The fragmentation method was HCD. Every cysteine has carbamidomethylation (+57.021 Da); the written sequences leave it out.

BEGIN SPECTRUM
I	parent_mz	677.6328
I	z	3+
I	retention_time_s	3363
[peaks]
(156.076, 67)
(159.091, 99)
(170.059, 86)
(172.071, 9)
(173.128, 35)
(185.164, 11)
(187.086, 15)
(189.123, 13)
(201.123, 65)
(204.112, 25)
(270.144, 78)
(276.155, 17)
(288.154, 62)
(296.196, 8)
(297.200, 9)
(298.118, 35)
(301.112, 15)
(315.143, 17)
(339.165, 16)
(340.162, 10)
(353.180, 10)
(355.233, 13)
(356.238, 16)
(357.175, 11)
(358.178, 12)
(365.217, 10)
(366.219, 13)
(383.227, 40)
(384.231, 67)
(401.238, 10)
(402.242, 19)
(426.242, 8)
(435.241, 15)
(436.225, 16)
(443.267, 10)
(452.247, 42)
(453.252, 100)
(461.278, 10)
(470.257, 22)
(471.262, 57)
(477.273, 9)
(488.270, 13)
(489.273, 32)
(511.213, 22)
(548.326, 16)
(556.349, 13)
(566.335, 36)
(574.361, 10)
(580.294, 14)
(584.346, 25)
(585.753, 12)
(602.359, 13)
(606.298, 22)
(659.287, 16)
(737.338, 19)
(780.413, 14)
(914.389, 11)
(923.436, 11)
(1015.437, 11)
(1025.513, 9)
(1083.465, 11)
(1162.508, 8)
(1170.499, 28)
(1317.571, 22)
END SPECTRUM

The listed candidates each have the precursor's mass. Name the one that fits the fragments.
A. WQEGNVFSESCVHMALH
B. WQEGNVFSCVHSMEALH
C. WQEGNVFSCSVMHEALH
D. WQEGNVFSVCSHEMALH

Answer: C

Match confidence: 99%
Ions assigned: 159.091 -> imm W, 156.076 -> y1, 298.118 -> b2-NH3, 1170.499 -> y10, 606.298 -> y5, 1317.571 -> y11, 737.338 -> y6, 315.143 -> b2, 659.287 -> y11 2+, 301.112 -> int EGN, 585.753 -> y10 2+, 1083.465 -> y9, 914.389 -> y16-NH3 2+, 923.436 -> y8